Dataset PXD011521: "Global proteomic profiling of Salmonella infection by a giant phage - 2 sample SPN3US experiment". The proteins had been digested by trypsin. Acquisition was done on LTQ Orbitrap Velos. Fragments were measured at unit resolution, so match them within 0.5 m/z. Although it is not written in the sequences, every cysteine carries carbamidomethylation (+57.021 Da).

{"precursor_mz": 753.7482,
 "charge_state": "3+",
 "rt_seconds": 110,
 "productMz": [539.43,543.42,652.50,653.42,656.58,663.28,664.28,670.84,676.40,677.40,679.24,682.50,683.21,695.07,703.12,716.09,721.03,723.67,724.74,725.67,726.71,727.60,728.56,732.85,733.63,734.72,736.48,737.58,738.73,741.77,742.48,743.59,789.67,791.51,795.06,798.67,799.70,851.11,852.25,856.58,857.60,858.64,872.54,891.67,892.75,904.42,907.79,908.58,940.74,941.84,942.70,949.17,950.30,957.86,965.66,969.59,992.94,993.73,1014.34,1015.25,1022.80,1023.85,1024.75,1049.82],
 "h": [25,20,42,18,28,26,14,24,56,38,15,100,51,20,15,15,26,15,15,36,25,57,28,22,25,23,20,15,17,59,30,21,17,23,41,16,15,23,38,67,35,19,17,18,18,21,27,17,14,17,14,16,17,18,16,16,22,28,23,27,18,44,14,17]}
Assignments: y_5 at 543.42 | y_6 at 656.58 | y_18^3+ at 682.50 | y_7 at 727.60 | y_7 isotope at 728.56 | y_14^2+ at 791.51 | y_8 at 856.58 | y_8 isotope at 857.60 | y_17^2+ at 949.17 | y_9 at 969.59 | y_18^2+ at 1022.80
Best candidate: VDFEADKLKENLEALLVALK picked at isotope +1 [doubtful] or VDFEADKLKEN(+0.98)LEALLVALK [doubtful]
Precursor neutral mass: 2258.223 Da (M+1 peak)